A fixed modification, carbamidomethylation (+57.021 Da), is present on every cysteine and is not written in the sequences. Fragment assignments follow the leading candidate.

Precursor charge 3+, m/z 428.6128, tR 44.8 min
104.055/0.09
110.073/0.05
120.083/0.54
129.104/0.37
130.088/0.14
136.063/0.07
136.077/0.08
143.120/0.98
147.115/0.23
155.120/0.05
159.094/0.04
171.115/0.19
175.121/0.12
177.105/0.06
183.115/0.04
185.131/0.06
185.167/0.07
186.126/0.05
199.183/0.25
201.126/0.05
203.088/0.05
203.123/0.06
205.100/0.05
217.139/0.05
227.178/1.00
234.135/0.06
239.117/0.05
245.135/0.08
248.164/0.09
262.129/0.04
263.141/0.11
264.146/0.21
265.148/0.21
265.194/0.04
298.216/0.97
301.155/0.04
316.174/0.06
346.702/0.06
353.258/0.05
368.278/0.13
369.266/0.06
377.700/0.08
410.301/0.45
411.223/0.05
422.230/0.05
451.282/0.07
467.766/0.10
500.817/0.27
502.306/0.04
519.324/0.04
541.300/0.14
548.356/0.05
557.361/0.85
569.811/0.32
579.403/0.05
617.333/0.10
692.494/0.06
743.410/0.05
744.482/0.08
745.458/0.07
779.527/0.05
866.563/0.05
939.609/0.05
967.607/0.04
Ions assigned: 147.12 [y(1)]; 248.16 [y(2)]; 422.23 [y(4)]; 745.46 [y(7)]; 451.28 [y(8)^2+]; 500.82 [y(9)^2+]; 557.36 [y(10)^2+]; 171.12 [b(2)]; 129.10 [y(1)-H2O]; 130.09 [y(1)-NH3]; 548.36 [y(10)-H2O^2+]; 143.12 [a(2)]; 369.27 [internal LVR]
Potential peptides:
  GILVRPLLSSTK, probability 0.99
Modifications: none
Formula: C58H106N16O16
Calculated mass: 1282.7973 Da
Mass error: +15.0 ppm
Share of listed intensity explained: 34%
Source protein: tRNA(Ile)-lysidine synthase (tilS, A0AAW9JWH2)
Species: Carnobacterium maltaromaticum
Observed mass: 1282.817 Da

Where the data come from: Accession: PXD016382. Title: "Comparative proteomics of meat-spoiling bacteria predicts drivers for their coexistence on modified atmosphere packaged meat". Sample conditions: material: bacterial cells; medium: meat simulation medium; time: exponential growth phase. Digestion was done with trypsin. Setup: Q Exactive HF-X, HCD.